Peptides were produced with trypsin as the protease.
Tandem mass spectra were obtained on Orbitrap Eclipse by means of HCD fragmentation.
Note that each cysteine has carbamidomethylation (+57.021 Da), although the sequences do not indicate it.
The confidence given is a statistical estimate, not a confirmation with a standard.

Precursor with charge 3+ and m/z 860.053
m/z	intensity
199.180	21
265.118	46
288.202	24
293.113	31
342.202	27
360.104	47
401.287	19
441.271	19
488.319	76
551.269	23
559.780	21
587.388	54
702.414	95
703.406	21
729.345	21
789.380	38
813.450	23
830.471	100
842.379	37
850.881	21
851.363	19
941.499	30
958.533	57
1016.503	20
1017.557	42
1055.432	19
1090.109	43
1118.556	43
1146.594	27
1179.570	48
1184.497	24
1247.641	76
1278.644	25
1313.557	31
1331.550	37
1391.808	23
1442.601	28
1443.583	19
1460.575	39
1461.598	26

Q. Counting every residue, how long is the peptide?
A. Residue count: 20.

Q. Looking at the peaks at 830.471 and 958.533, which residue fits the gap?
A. The gap is 128.062, which matches glutamine (Q), residue mass 128.059.

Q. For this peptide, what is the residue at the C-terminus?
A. Residue: arginine (R).

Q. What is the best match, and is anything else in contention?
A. EYLQTHWDEEECQQDVSLLR
Chance of being right: 0.99

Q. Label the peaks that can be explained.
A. y7 = 830.471 | y6 = 702.414 | y4 = 488.319 | y8 = 958.533 | y5 = 587.388 | a2 = 265.118 | y9 = 1118.556 | b11 = 1460.575 | b10 = 1331.550 | b10-H2O = 1313.557 | b2 = 293.113 | y8-NH3 = 941.499 | b11-H2O = 1442.601 | y2 = 288.202 | b9-H2O = 1184.497 | y9-NH3++ = 551.269 | y7-NH3 = 813.450 | y9++ = 559.780 | b11-NH3 = 1443.583 | y3 = 401.287

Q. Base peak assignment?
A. m/z 830.471 is due to y7, that is, the last 7 residues (QDVSLLR), charge 1+.

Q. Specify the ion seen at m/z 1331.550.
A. mz=1331.550; ion=b10; description=the first 10 residues (EYLQTHWDEE), charge 1+

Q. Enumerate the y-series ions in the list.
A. y2, y3, y4, y5, y6, y7, y8 and y9.

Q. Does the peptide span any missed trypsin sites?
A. No site was missed.